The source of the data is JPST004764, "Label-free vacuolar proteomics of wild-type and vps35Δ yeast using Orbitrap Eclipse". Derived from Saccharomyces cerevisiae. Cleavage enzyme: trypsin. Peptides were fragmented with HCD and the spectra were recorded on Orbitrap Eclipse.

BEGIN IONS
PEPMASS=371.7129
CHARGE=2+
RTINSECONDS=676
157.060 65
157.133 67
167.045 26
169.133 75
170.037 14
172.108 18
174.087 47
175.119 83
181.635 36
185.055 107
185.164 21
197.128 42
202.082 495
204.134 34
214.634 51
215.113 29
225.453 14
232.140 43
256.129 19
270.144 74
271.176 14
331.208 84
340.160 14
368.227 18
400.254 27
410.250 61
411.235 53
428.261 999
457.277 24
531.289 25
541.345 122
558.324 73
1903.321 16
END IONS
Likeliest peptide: SNIPVGR
Reliability: almost certain, 99%
Chemical formula: C31H55N11O10
Monoisotopic mass: 741.4133 Da
Mass error: -2.8 ppm
Matched intensity: 80%
Cleavages seen: 5 of 6
Protein: Activator of stress genes 1 (ASG1, P40467)
Peptide ends: one end was not made by the enzyme
Residues the ladder does not order: S1-N2
Peak annotations: y4 at 428.261; b2 at 202.082; y5 at 541.345; b2-NH3 at 185.055; y3 at 331.208; y1 at 175.119; PV-CO internal at 169.133; y4-H2O at 410.250; y4-NH3 at 411.235; y4 2+ at 214.634; a2 at 174.087; y2 at 232.140; PV internal at 197.128; y2-NH3 at 215.113; y5 2+ at 271.176